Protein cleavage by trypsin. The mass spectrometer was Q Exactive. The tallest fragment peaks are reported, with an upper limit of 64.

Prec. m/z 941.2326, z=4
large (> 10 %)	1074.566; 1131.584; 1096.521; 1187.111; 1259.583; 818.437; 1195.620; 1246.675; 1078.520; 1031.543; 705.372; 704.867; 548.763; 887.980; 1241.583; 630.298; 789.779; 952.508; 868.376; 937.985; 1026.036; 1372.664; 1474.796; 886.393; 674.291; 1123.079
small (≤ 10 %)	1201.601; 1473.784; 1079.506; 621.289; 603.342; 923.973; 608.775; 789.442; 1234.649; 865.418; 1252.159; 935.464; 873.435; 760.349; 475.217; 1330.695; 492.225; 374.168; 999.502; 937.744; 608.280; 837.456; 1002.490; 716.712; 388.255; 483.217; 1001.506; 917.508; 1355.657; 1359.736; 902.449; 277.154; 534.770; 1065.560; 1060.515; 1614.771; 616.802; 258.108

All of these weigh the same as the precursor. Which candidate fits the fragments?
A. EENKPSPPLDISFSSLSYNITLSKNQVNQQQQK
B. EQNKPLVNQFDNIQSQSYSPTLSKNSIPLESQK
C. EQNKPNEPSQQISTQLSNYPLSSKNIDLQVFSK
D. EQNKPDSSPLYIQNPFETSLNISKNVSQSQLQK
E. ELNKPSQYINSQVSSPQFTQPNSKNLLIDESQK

D, which is EQNKPDSSPLYIQNPFETSLNISKNVSQSQLQK.

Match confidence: almost certain, 99%
Fragment matches: b2 258.108; int(LY) 277.154; int(PFE) 374.168; y3 388.255; int(PFET) 475.217; b4-NH3 483.217; b9^2 492.225; b10^2 548.763; y5 603.342; b11-H2O^2 621.289; b11^2 630.298; y19^3 716.712; y7 818.437; y15^2 837.456; b8-H2O 868.376; b8 886.393; y16^2 887.980; y8 917.508; y17^2 952.508; y18^2 1026.036; y9 1031.543; y19-H2O^2 1065.560; y19^2 1074.566; b10-H2O 1078.520; b10-NH3 1079.506; b10 1096.521; y20-NH3^2 1123.079; y20^2 1131.584; y21-NH3^2 1187.111; y21^2 1195.620; b11-H2O 1241.583; y11 1246.675; y22^2 1252.159; b11 1259.583; b12-NH3 1355.657; y12 1359.736; b12 1372.664; y13 1473.784; y13+i 1474.796; b14 1614.771